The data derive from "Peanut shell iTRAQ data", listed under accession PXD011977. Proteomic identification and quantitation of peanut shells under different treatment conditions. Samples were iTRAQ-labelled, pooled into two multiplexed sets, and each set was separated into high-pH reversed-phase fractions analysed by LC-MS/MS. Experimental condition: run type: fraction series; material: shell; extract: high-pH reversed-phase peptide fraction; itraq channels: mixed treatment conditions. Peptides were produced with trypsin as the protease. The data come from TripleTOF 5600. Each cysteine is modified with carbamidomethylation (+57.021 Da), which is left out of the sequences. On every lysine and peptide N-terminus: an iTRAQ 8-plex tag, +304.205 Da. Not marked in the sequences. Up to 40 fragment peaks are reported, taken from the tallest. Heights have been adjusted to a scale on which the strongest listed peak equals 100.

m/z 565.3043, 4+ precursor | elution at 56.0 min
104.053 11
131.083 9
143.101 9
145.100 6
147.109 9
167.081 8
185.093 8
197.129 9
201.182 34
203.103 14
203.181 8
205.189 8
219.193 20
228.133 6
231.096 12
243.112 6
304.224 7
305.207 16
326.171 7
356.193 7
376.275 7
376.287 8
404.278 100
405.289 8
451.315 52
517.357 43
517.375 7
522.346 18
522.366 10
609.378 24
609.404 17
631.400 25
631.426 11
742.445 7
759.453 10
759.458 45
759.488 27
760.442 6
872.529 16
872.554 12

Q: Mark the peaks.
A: y1 at 451.315 | y2 at 522.346 | y3 at 609.378 | b1 at 404.278 | b2 at 517.357 | b3 at 631.400 | b4 at 759.458 | b5 at 872.554 | b4-NH3 at 742.445 | a1 at 376.287 | int. TE-CO at 203.103 | int. LN at 228.133 | int. TE at 231.096 | int. LNQ at 356.193 | Imm-M at 104.053 | intact tag at 305.207

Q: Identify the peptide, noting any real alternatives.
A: {"VLNQLLTEMDGMSAK": "almost certain"}

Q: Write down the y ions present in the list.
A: y1, y2 and y3.

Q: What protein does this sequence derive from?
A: Cell division cycle protein 48 (Ahy_B03g068556, A0A445AAD7), residues 604 to 618 (other genes whose proteins hold it: 3).

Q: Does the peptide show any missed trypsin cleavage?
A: No missed sites.

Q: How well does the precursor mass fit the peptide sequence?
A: theoretical_mz=565.3141; error=-17.3 ppm.